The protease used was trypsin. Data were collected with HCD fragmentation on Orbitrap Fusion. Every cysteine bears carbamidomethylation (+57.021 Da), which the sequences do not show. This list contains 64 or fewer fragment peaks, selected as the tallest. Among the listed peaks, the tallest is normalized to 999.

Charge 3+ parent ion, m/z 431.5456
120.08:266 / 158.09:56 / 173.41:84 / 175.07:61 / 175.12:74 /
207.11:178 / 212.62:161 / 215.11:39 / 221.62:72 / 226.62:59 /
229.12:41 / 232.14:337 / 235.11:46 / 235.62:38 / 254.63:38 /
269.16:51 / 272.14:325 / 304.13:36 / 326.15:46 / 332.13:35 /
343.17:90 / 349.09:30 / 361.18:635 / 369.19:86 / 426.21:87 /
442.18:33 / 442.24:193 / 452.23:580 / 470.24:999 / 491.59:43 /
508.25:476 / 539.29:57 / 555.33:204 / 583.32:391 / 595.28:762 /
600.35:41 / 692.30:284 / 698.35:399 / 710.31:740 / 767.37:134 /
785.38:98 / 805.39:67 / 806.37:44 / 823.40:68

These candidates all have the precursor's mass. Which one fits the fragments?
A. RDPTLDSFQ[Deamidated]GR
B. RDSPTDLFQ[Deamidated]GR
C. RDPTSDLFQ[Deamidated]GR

Answer: A
Count the b and y ions that match: 15 for A, 7 for B and 11 for C.

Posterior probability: 99%
Fragment ions:
120.08  Imm-F
158.09  y1-NH3
175.12  y1
207.11  int SF-CO
215.11  y2-NH3
226.62  b4-H2O++
229.12  int LD
232.14  y2
235.11  int SF
235.62  b4++
254.63  y4++
272.14  b2
343.17  y3-H2O
361.18  y3
369.19  b3
442.24  a4
452.23  b4-H2O
470.24  b4
508.25  y4
555.33  a5
583.32  b5
595.28  y5
692.30  y6-H2O
698.35  b6
710.31  y6
767.37  b7-H2O
785.38  b7
805.39  y7-H2O
806.37  y7-NH3
823.40  y7